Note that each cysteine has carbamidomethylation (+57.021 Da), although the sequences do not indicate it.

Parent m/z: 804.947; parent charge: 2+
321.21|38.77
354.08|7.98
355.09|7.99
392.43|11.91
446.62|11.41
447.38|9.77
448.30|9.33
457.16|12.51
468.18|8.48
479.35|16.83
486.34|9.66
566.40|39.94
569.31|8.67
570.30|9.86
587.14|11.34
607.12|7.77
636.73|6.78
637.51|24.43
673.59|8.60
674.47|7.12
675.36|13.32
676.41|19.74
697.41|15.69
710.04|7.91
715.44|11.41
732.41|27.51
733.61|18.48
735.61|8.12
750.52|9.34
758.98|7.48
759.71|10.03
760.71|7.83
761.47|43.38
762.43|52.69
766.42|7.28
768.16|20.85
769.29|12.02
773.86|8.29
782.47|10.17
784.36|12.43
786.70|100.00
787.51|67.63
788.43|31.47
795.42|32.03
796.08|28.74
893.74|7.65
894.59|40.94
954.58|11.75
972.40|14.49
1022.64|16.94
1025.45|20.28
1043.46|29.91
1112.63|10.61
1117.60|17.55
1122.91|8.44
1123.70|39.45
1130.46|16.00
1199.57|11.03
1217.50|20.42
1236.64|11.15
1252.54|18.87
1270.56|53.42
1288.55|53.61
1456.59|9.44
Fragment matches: y3 +PAK[Label:13C(6)] = 321.21 | y4 +A = 392.43 | y5 +S = 479.35 | y6 +S = 566.40 | y7 +A = 637.51 | y8 +L = 750.52 | y10 +SG = 894.59 | y11 +Q = 1022.64 | y12 +T = 1123.70 | y13 +L = 1236.64 | y14²⁺ +L = 675.36 | b5 = 486.34 | b7 +TQ = 715.44 | b11 = 1043.46 | b13 +SS = 1217.50 | b14 +A = 1288.55 | y8-H2O = 732.41 | y15-H2O²⁺ = 710.04 | b4-H2O = 355.09 | b5-H2O = 468.18 | b6-H2O = 569.31 | b7-H2O = 697.41 | b8-H2O = 784.36 | b10-H2O = 954.58 | b12-H2O = 1112.63 | b13-H2O = 1199.57 | prec-H2O²⁺ = 796.08
Possible sequences:
- ATSLLTQSGLASSAPAK[Label:13C(6)] (0.99)
Modifications: a heavy SILAC label on K17
Formula: C62[13C]6H119N19O25
Monoisotopic mass: 1607.8826 Da
Protein match: Ribosomal L1 domain-containing protein 1 (Rsl1d1, Q8BVY0)
Order not shown by the fragments: A1-S3, S8-G9, P15-K17

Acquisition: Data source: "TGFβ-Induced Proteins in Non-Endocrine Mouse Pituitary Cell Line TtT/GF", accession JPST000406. The origin of the sample is Mus musculus. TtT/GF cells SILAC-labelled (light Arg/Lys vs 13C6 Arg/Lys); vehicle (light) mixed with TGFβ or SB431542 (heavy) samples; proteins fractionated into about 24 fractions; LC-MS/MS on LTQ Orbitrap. Sample conditions: strain: TtT/GF; material: cultured cells; silac mix: vehicle (light) and TGFβ (heavy); fraction: fraction 21. Enzymatic digestion was performed using trypsin. Measurements were performed with LTQ Orbitrap as the instrument. MS2 resolution: low (0.5 m/z tolerance).